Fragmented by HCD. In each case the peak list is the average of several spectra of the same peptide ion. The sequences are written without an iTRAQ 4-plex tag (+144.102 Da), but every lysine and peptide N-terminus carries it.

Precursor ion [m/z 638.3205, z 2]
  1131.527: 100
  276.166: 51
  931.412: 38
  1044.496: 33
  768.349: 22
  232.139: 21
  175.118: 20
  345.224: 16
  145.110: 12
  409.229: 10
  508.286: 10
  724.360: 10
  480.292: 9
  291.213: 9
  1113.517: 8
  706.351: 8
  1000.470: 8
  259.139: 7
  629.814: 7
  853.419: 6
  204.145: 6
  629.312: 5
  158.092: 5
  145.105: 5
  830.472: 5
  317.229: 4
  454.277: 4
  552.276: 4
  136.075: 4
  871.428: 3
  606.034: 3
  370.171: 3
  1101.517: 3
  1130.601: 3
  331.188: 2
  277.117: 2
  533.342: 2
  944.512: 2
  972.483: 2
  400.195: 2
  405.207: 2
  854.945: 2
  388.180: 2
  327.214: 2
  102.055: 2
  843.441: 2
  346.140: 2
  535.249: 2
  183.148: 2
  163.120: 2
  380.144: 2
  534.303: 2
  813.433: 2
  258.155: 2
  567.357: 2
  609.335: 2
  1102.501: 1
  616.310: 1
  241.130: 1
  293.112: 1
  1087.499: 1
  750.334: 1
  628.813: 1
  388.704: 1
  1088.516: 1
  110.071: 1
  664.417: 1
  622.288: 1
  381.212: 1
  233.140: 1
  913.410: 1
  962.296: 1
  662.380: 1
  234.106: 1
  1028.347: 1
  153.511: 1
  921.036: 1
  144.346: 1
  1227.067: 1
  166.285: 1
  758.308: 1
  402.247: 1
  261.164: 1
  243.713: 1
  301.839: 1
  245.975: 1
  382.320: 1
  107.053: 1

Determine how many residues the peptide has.
9 residues.

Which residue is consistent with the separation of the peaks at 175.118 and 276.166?
It works out to 101.048, which fits threonine (T) (residue mass 101.048).

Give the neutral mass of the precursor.
Evaluating 2 × (m/z − 1.00728) gives 1274.626 Da.

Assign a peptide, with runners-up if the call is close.
1) SLYESFETR	0.99

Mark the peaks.
  276.166 y(2)
  931.412 y(7)
  1044.496 y(8)
  768.349 y(6)
  232.139 b(1)
  175.118 y(1)
  345.224 b(2)
  145.110 intact tag
  508.286 b(3)
  724.360 b(5)
  480.292 a(3)
  706.351 b(5)-18
  1000.470 b(7)
  259.139 y(2)-17
  629.814 prec-18^2 M+1
  853.419 b(6)-18
  204.145 a(1)
  629.312 prec-18^2
  158.092 y(1)-17
  317.229 a(2)
  552.276 y(4)
  136.075 imm Y
  871.428 b(6)
  1101.517 b(8)
  277.117 int(FE)
  972.483 a(7)
  405.207 y(3)
  388.180 y(3)-17
  327.214 b(2)-18
  102.055 imm E
  843.441 a(6)
  535.249 y(4)-17
  380.144 int(YES)
  258.155 y(2)-18
  293.112 int(YE)
  750.334 y(6)-18
  233.140 b(1) M+1
  913.410 y(7)-18

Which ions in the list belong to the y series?
y1, y2, y3, y4, y6, y7 and y8.

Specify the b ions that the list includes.
b1, b2, b3, b5, b6, b7 and b8.

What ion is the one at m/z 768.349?
That's y(6) at m/z 768.349, in other words the last 6 residues (ESFETR), charge 1+.